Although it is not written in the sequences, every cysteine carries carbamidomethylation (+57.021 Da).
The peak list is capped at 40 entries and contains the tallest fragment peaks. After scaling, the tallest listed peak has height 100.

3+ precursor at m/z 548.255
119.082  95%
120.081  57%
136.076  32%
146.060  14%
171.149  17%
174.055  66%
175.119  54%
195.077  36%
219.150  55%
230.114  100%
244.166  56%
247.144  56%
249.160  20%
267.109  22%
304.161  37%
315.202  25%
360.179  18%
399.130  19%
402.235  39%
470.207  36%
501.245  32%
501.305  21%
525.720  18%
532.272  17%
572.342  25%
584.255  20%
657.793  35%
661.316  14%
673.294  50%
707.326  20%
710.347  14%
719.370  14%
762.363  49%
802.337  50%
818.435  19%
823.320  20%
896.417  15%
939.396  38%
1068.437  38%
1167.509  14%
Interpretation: TQVFVEHEGDYYR, high, 99%
Modified residues: none
Formula: C74H103N19O24
Intensity explained: 50%
Bond coverage: 9 of 12
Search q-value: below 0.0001
Protein's organism: Paracoccus denitrificans
Measured neutral mass: 1641.743 Da
Residues the ladder does not order: T1-Q2, G9-D10
Peak identities:
mz,ion
175.12,y1
501.25,y3
673.29,y5
802.34,y6
939.40,y7
1068.44,y8
1167.51,y9
584.26,y9(2+)
657.79,y10(2+)
707.33,y11(2+)
230.11,b2
525.72,y8-H2O(2+)
219.15,VF-CO internal
247.14,VF internal
267.11,EH internal
120.08,imm F
136.08,imm Y

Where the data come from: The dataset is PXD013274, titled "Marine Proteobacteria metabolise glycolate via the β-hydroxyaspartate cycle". This one is from Paracoccus denitrificans PD1222. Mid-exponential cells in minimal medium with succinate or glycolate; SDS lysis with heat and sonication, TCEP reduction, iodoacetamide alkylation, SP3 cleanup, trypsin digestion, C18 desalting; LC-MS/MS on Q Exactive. Sample details: strain: PD1222; material: cells; time: mid-exponential phase; extract: SDS lysate, tryptic peptides (SP3). Protease for the digest: trypsin. Which instrument? Q Exactive.